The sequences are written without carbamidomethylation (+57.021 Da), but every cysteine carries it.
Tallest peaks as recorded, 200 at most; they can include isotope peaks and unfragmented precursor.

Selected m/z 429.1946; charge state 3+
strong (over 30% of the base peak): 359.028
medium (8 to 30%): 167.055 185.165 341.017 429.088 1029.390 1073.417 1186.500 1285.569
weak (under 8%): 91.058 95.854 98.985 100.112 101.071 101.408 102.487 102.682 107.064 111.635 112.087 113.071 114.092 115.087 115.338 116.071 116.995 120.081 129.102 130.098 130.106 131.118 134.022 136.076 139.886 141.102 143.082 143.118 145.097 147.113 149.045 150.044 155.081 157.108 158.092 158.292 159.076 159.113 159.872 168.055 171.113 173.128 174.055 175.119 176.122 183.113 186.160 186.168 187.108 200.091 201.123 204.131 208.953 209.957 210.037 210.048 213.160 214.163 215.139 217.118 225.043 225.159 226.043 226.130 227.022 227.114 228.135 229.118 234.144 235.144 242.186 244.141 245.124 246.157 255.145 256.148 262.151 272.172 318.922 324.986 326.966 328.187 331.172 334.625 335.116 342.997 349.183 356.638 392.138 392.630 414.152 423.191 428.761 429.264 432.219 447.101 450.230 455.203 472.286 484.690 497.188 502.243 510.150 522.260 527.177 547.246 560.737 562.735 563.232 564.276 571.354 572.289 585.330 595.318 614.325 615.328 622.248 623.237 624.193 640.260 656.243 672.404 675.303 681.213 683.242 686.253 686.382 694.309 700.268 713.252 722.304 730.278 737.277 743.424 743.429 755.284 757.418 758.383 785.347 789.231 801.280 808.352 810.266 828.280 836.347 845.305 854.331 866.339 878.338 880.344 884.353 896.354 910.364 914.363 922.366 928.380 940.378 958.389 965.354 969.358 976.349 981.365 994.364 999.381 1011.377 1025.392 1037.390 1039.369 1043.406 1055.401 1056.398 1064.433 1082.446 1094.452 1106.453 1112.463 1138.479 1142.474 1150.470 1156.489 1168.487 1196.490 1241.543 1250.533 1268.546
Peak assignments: immonium Q (101.071); immonium R-NH3 (112.087); y1-H2O (157.108); y1-NH3 (158.092); y1 (175.119); y1 isotope (176.122); a2 (185.165); a2 isotope (186.168); b2 (213.160); b2 isotope (214.163); y2-H2O (244.141); y2-NH3 (245.124); y2 (262.151); b3 (328.187); y3-H2O (331.172); y3 (349.183); y7-H2O++ (414.152); parent-H2O+++ (423.191); y4-H2O (432.219); y4 (450.230); int DLD(+37.95)Q (510.150); y5-NH3 (547.246); y5 (564.276); y6-NH3 (675.303); a6 (694.309); b6 (722.304); a7 (808.352); y7-NH3 (828.280); b7 (836.347); y7 (845.305); y8-H2O (940.378); y8 (958.389); y9-H2O (1055.401); y9-H2O isotope (1056.398); y9 (1073.417); y10-H2O (1168.487); y10 (1186.500); parent (1285.569)
First choice: VIDLDQNTSSR + a calcium ion in place of two protons (+37.947 Da) (site open) (90%)
Taxon: Candidatus Nitrosocaldus | Measured neutral mass: 1284.562 Da

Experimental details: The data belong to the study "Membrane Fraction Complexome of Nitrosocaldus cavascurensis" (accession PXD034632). The sample was prepared from Candidatus Nitrosocaldus cavascurensis. Recorded for this sample: material: cell membrane fraction; medium: freshwater medium with 1 mM ammonium chloride and 1 mM pyruvate; setting: bioreactor batch culture at 68 °C, pH 7.0; extract: n-dodecyl-beta-D-maltoside solubilized membrane proteins, blue-native PAGE gel bands. Digestion enzyme: trypsin. Instrument = Q Exactive HF. Processing: isotope clusters collapsed and converted to charge 1; other peaks left as measured.